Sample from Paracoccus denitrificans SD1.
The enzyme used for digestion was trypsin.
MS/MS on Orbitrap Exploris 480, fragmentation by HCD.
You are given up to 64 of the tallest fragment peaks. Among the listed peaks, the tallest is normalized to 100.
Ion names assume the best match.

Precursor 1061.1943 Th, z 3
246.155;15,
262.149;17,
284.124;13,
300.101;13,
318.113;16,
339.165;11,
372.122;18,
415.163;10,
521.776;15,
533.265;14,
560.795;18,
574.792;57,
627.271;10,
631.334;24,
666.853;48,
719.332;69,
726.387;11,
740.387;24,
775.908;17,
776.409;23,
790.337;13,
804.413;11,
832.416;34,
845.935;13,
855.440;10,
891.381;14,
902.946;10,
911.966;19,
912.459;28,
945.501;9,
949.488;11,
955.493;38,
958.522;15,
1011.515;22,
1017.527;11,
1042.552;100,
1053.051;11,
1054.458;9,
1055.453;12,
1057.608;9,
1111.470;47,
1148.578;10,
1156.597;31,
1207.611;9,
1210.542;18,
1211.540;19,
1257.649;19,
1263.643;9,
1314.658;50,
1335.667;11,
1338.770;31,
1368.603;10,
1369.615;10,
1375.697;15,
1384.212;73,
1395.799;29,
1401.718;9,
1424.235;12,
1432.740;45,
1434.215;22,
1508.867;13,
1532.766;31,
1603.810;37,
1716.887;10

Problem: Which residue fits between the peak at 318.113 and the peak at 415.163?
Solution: Taking the difference yields 97.050, in agreement with proline (P), residue mass 97.053.

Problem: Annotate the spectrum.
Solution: 246.155 [y2] | 300.101 [b3-H2O] | 318.113 [b3] | 339.165 [int(PPGS)] | 415.163 [b4] | 521.776 [y10^2] | 533.265 [y5] | 719.332 [y7] | 832.416 [y8] | 945.501 [y9] | 955.493 [y28^3] | 1042.552 [y10] | 1156.597 [y11] | 1257.649 [y12] | 1263.643 [y24^2] | 1314.658 [y13] | 1335.667 [y26^2] | 1375.697 [y27-NH3^2] | 1384.212 [y27^2] | 1424.235 [y28-NH3^2] | 1432.740 [y28^2] | 1532.766 [y15] | 1603.810 [y16] | 1716.887 [y17]

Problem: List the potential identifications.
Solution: ADMPPGSLMLLSDHIAFAGTNPLIGEASEAR (prob. 99%)